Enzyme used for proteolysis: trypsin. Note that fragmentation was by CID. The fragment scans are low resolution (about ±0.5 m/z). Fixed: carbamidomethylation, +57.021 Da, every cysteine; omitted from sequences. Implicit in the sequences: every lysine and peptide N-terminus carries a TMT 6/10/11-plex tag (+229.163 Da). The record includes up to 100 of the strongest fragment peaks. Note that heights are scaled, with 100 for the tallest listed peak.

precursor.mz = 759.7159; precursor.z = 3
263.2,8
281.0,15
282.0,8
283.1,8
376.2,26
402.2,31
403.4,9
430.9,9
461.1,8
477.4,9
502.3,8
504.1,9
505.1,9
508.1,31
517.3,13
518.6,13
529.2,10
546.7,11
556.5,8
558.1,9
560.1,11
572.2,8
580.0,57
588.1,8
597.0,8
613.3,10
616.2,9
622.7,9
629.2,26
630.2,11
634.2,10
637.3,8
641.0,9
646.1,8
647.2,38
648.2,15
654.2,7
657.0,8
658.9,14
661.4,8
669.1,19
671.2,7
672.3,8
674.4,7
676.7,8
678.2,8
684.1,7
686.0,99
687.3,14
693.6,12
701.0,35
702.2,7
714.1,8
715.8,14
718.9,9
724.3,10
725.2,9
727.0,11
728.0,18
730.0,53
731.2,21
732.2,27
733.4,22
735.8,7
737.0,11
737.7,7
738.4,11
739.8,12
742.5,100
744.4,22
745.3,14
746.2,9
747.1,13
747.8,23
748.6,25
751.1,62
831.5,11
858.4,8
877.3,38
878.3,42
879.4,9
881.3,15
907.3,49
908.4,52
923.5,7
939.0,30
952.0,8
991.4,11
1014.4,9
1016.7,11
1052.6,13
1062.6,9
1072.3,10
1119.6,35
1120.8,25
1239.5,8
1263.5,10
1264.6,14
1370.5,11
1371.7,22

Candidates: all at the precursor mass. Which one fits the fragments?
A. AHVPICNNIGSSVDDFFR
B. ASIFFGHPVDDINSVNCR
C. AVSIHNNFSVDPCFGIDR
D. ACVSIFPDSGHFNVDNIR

D, sequence ACVSIFPDSGHFNVDNIR. The counts of b and y ions that match are 7 for A, 2 for B, 6 for C and 20 for D.

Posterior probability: 0.99
Interpreted peaks: 402.2 (y3), 517.3 (y4), 616.2 (y5), 730.0 (y6), 877.3 (y7), 1014.4 (y8), 580.0 (y10++), 637.3 (y11++), 1370.5 (y12), 686.0 (y12++), 461.1 (b2), 560.1 (b3), 647.2 (b4), 907.3 (b6), 1119.6 (b8), 1263.5 (b10), 701.0 (b11++), 831.5 (b13++), 676.7 (y12-H2O++), 629.2 (b4-H2O), 403.4 (y3 iso1), 630.2 (b4-H2O iso1), 648.2 (b4 iso1), 731.2 (y6 iso1), 1120.8 (b8 iso1)